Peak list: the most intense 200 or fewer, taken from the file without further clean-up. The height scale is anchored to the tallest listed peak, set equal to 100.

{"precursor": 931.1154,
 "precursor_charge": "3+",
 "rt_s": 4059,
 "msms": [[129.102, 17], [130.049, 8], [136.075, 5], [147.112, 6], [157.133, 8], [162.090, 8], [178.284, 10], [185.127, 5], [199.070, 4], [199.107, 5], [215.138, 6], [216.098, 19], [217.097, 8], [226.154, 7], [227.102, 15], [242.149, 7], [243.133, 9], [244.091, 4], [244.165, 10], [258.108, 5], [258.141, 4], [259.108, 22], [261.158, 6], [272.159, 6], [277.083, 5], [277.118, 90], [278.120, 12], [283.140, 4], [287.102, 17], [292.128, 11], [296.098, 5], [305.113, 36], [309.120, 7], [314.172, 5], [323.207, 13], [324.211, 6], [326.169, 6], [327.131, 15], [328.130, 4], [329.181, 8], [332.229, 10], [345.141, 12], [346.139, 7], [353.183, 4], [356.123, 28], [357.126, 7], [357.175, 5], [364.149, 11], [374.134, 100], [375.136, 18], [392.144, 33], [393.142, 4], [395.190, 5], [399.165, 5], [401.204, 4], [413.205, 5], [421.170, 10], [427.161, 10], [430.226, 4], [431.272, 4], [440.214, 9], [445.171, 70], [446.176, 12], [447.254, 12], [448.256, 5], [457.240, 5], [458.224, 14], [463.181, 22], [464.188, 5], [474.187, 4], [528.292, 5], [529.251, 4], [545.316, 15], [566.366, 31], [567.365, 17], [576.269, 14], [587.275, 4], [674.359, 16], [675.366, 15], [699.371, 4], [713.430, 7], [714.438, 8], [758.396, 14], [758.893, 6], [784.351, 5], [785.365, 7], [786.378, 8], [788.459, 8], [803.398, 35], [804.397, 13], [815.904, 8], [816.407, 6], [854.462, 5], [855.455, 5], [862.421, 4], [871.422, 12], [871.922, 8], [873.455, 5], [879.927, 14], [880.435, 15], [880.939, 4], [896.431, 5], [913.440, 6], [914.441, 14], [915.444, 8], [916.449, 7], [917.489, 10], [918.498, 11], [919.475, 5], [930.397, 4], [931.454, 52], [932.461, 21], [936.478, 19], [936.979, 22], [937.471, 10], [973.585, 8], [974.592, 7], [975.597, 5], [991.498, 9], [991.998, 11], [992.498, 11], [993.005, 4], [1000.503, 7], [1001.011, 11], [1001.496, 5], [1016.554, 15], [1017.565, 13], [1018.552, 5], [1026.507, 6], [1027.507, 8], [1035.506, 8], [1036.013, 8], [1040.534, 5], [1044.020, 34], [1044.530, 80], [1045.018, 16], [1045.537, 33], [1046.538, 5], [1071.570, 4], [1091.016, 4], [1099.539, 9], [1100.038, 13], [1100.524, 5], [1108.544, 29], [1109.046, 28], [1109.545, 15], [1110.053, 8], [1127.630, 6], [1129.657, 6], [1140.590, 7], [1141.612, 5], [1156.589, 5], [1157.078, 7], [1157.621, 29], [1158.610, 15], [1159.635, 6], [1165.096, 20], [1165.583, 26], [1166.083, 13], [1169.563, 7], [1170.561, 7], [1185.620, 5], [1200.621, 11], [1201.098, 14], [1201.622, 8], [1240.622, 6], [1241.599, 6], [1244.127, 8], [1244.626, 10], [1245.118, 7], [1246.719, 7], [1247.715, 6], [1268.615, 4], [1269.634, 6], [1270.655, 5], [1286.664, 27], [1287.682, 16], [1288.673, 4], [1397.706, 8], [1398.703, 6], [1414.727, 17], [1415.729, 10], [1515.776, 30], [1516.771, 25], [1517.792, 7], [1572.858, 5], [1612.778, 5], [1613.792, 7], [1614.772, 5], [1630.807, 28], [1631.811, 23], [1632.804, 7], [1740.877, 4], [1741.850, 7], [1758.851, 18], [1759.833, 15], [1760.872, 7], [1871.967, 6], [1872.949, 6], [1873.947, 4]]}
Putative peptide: [+42.0106]-DFSALESQLQDTQELLQEENRQK (prob. 90%)
PTMs: acetylation on the N-terminus
Matched intensity: 64%
From protein: Myosin-9 (Myh9, Q8VDD5)
Taxon: Mus musculus
Labelled peaks: y1 +K at 147.112; y3 +RQ at 431.272; y4 +N at 545.316; y5 +E at 674.359; y6 +E at 803.398; y8 +LQ at 1044.530; y9 +L at 1157.621; y10 +E at 1286.664; y11 +Q at 1414.727; y12 +T at 1515.776; y12++ at 758.396; y13 +D at 1630.807; y13++ at 815.904; y14 +Q at 1758.851; y14++ at 879.927; y15 +L at 1871.967; y15++ at 936.478; y16++ +Q at 1000.503; y17++ +S at 1044.020; y18++ +E at 1108.544; y19++ +L at 1165.096; y20++ +A at 1200.621; y21++ +S at 1244.127; b2 +[+42.0106]-DF at 305.113; b3 +S at 392.144; b4 +A at 463.181; b5 +L at 576.269; y1-H2O at 129.102; y2-NH3 at 258.141; y4-NH3 at 528.292; y6-NH3 at 786.378; y7-H2O at 913.440; y7-NH3 at 914.441; y8-NH3 at 1027.507; y9-NH3 at 1140.590; y10-NH3 at 1269.634; y11-NH3 at 1397.706; y13-H2O at 1612.778; y13-NH3 at 1613.792; y14-H2O at 1740.877; y14-NH3 at 1741.850; y14-NH3++ at 871.422; y16-H2O++ at 991.498; y17-NH3++ at 1035.506; y18-H2O++ at 1099.539; y18-NH3++ at 1100.038; y19-NH3++ at 1156.589; b2-H2O at 287.102; b3-H2O at 374.134; b4-H2O at 445.171; a1 at 130.049; a2 at 277.118; a3 at 364.149; int AL-CO at 157.133; int AL at 185.127; int LE-CO at 215.138; int SQ at 216.098; int QL at 242.149; int LE at 243.133; int QD at 244.091; int QE at 258.108; int SAL at 272.159; int ALE at 314.172; int ESQ-H2O at 327.131; int SQL at 329.181; int ESQ at 345.141; int LQD at 357.175; int SALE at 401.204; int SQLQ at 457.240; int LESQ at 458.224; a2 isotope at 278.120; b3-H2O isotope at 375.136; b4-H2O isotope at 446.176; b4 isotope at 464.188; y12++ isotope at 758.893; y6 isotope at 804.397; y13++ isotope at 816.407; y14-NH3++ isotope at 871.922; y14++ isotope at 880.435; y14++ 2nd isotope at 880.939; y7-NH3 isotope at 915.444; y7-NH3 2nd isotope at 916.449; y15++ isotope at 936.979; y16-H2O++ isotope at 991.998; y16-H2O++ 2nd isotope at 992.498; y16-H2O++ 3rd isotope at 993.005; y16++ isotope at 1001.011; y17-NH3++ isotope at 1036.013; y8 isotope at 1045.537; y8 2nd isotope at 1046.538; y18++ isotope at 1109.046; y18++ 2nd isotope at 1109.545; y18++ 3rd isotope at 1110.053; y21++ isotope at 1244.626; y21++ 2nd isotope at 1245.118; y11-NH3 isotope at 1398.703; y11 isotope at 1415.729; y12 isotope at 1516.771; y13 isotope at 1631.811; y13 2nd isotope at 1632.804

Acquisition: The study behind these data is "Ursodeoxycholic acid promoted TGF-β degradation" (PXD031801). The origin of the sample is Mus musculus. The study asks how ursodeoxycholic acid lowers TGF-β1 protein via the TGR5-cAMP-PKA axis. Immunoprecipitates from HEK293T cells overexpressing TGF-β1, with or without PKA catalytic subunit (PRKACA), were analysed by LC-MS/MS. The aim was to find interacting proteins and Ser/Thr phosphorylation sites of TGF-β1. Protease for the digest: trypsin. Instrument and fragmentation method: Orbitrap Fusion Lumos, HCD.